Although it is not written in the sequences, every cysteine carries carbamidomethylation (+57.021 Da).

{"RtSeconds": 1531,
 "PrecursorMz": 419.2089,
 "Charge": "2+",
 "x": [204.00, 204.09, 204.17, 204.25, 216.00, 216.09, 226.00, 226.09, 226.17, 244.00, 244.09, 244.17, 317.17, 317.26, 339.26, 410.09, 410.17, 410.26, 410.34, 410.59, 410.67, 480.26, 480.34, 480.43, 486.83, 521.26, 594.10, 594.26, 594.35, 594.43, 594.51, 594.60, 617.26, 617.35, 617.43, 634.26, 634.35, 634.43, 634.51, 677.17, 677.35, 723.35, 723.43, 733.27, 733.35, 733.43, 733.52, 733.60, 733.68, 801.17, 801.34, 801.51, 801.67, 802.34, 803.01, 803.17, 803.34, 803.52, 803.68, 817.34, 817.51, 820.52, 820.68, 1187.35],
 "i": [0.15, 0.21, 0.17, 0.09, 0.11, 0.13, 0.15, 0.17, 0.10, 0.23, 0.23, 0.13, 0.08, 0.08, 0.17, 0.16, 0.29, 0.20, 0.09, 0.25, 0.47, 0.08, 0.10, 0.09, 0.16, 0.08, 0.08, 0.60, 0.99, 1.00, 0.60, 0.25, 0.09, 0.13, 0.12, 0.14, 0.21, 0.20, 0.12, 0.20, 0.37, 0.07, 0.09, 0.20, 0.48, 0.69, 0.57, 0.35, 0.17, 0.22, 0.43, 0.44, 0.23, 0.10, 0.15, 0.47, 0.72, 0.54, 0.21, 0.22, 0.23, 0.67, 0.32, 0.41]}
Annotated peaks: 204.09 = y2 +GK | 317.26 = y3 +I | 480.34 = y4 +Y | 594.43 = y5 +N | 723.43 = y6 +E | 244.09 = b2 +NE | 521.26 = b4 +NY | 634.35 = b5 +I | 226.09 = b2-H2O | 617.35 = b5-NH3 | 216.09 = a2 | 410.17 = precursor-H2O++
First choice: NENYIGK, probability 0.90
Molecular formula: C36H56N10O13; Share of listed intensity explained: 16%; Backbone bonds with an ion: 5 of 6; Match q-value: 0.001; Source protein: Large ribosomal subunit protein bL33 (rpmG, A0AAE2EJD5); Protein positions: 14-20; Residues whose order the peaks leave open: G6-K7

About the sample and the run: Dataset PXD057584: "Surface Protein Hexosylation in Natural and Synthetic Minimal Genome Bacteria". The study covers Mycoplasmoides genitalium G37 and Mycoplasma mycoides subsp. capri str. GM12. Recorded for this sample: strain: JCVI-Syn3A; material: membrane-enriched cell fraction; genotype: synthetic minimal genome; medium: SP4 medium with 3 mg/mL maltose; time: stationary phase; extract: trypsin/Lys-C digest, C18 cleanup. Peptides were generated by digestion with trypsin. Note that the instrument was LTQ Orbitrap Velos Pro. Expect fragment mass errors of up to 0.5 m/z.